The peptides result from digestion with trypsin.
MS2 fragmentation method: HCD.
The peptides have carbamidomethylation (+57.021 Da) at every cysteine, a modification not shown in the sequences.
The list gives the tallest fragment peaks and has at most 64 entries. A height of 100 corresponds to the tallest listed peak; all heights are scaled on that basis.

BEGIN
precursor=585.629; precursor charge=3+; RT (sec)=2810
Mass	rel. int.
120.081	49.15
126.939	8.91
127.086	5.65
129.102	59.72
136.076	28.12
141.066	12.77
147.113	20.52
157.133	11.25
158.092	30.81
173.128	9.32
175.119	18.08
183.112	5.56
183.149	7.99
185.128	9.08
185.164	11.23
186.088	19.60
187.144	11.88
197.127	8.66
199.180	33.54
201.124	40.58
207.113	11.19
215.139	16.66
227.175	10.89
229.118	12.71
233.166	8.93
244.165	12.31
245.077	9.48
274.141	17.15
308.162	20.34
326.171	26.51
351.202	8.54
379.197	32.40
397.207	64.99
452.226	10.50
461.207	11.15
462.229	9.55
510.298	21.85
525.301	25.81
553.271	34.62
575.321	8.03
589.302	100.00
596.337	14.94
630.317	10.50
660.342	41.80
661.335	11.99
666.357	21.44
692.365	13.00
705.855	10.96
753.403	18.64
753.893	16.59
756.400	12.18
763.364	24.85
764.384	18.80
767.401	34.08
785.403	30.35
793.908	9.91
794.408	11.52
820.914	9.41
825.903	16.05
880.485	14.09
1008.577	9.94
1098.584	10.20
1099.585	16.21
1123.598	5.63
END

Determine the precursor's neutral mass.
The calculation (m/z − 1.00728) × 3 returns 1753.865 Da.

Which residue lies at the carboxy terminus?
It is arginine (R).

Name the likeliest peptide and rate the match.
NAGEM[Oxidation]IDKLTLTYNR
Reliability: firm

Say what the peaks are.
136.08 imm. Y
158.09 a2
175.12 y1
186.09 b2
452.23 y3
553.27 y4
666.36 y5
692.37 y11^2
753.40 y13-CH4SO^2
767.40 y6
785.40 y13^2
820.91 y14^2
880.49 y7
1008.58 y8
1123.60 y9

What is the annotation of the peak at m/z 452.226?
m/z 452.226 is due to y3, that is, the last 3 residues (YNR), charge 1+.

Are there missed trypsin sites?
Yes, 1: after K8.

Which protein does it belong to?
F-ATPase gamma subunit (ATP5C1, A0A2B4SM55), residues 312 to 326.

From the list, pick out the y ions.
y1, y3, y4, y5, y6, y7, y8, y9, y11, y13 and y14.